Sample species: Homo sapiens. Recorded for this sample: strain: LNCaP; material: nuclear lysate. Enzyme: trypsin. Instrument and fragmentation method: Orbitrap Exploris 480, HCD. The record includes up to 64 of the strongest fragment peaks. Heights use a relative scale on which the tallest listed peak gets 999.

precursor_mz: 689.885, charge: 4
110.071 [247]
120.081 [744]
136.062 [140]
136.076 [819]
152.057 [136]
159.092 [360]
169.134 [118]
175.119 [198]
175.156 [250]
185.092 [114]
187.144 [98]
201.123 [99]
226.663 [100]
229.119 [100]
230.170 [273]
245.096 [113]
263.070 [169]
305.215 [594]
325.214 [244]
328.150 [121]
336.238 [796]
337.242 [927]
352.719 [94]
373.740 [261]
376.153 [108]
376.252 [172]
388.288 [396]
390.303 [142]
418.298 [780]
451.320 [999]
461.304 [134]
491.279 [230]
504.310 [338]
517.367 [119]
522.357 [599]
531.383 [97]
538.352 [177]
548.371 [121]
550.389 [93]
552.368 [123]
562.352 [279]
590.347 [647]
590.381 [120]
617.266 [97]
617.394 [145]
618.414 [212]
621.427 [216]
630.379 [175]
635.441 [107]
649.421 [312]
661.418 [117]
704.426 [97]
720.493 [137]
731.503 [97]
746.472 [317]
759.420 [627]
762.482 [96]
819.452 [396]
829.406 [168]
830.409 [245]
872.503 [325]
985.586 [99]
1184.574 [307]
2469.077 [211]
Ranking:
  (tmtpro)-AQLSDYSDIVTTLDLAPPTK(tmtpro) | 0.99
Elemental formula: C111[13C]14H204N24[15N]4O40; Calculated mass: 2755.5141 Da; Backbone bonds with an ion: 11 of 19; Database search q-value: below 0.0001; Protein: Double-strand-break repair protein rad21 homolog (RAD21, O60216); Measured neutral mass: 2755.511 Da; Stretches of unproven order: Y6-D8, I9-T11, T12-A16
Ions assigned: {"Imm-Y": 136.076, "whole tag": 305.215, "y3++": 325.214, "y4++": 373.740, "b1": 376.252, "y1": 451.320, "b2": 504.310, "y2": 552.368, "b3": 617.394, "y9++": 630.379, "y3": 649.421, "b4": 704.426, "y4": 746.472, "b5": 819.452, "b8": 1184.574}